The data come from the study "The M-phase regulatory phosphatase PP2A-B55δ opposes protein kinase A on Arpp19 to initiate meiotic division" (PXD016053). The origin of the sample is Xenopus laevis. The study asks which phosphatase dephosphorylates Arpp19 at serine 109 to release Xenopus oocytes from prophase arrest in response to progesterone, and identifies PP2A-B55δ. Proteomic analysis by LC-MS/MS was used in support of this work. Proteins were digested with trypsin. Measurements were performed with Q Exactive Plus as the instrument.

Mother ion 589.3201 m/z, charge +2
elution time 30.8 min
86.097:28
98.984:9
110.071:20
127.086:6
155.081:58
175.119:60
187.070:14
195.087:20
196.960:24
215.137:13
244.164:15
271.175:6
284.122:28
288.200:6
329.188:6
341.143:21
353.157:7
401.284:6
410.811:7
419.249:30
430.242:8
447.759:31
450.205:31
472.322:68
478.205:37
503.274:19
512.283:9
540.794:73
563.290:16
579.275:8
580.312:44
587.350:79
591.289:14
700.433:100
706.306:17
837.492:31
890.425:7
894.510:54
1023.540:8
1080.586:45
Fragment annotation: 175.12 -> y1 +R | 288.20 -> y2 +L | 401.28 -> y3 +L | 472.32 -> y4 +A | 587.35 -> y5 +D | 700.43 -> y6 +L | 837.49 -> y7 +H | 419.25 -> y7^2 | 894.51 -> y8 +G | 447.76 -> y8^2 | 1023.54 -> y9 +E | 512.28 -> y9^2 | 1080.59 -> y10 +G | 540.79 -> y10^2 | 155.08 -> b2 +PG | 284.12 -> b3 +E | 341.14 -> b4 +G | 478.21 -> b5 +H | 591.29 -> b6 +L | 706.31 -> b7 +D | 890.43 -> b9 +AL | 271.18 -> y2-NH3 | 503.27 -> y9-H2O^2 | 127.09 -> a2 | 450.21 -> a5 | 563.29 -> a6 | 580.31 -> parent-H2O^2 | 187.07 -> int(GE) | 195.09 -> int(GH) | 86.10 -> imm L/I | 110.07 -> imm H
Best hit: PGEGHLDALLR 0.90
PTMs: none; Elemental formula: C51H84N16O16; Monoisotopic mass: 1176.6251 Da; Precursor mass error: +0.4 ppm; Intensity explained: 91%; Bond coverage: 10 of 10; Order taken from the database: none